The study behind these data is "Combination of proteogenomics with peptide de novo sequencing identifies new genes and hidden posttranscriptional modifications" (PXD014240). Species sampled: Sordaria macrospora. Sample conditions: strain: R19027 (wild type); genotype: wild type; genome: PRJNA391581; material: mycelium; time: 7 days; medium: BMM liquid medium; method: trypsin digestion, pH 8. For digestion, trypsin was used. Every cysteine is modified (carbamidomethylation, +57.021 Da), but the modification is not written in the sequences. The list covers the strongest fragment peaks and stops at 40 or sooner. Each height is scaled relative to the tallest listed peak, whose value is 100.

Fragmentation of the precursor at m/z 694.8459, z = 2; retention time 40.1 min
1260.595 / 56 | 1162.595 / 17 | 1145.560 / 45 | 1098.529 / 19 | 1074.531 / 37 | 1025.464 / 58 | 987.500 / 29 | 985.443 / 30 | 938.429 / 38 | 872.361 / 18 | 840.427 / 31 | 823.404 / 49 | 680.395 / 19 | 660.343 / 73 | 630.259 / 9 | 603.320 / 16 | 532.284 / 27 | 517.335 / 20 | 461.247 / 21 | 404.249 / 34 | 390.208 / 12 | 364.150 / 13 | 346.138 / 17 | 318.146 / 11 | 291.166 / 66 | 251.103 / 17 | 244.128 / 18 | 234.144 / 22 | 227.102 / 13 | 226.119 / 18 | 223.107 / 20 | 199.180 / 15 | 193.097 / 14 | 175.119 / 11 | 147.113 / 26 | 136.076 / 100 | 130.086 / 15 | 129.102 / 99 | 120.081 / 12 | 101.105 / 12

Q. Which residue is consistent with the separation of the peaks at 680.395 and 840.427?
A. The separation is 160.032, consistent with cysteine (C) with carbamidomethylation at residue mass 160.031.

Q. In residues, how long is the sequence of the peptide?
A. Length: 12 residues.

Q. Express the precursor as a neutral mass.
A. The neutral mass is 1387.677 Da, from (m/z − 1.00728) × 2.

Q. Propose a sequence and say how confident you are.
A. KDASFCYLIGSK
ID confidence: 99%

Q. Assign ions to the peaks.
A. {"imm Y": 136.076, "y1-H2O": 129.102, "y3": 291.166, "y11": 1260.595, "y7-NH3": 823.404, "y10": 1145.560, "y9": 1074.531, "y4": 404.249, "y7": 840.427, "b8": 985.443, "y8": 987.500, "y1": 147.113, "y2": 234.144, "y5": 517.335, "y6": 680.395, "b9": 1098.529, "b2-H2O": 226.119, "b7": 872.361, "b2": 244.128, "y1-NH3": 130.086, "b2-NH3": 227.102, "imm F": 120.081, "a1": 101.105}

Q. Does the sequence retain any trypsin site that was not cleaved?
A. The chain stayed uncut after K1, which makes 1.

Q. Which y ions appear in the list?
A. y1, y2, y3, y4, y5, y6, y7, y8, y9, y10 and y11.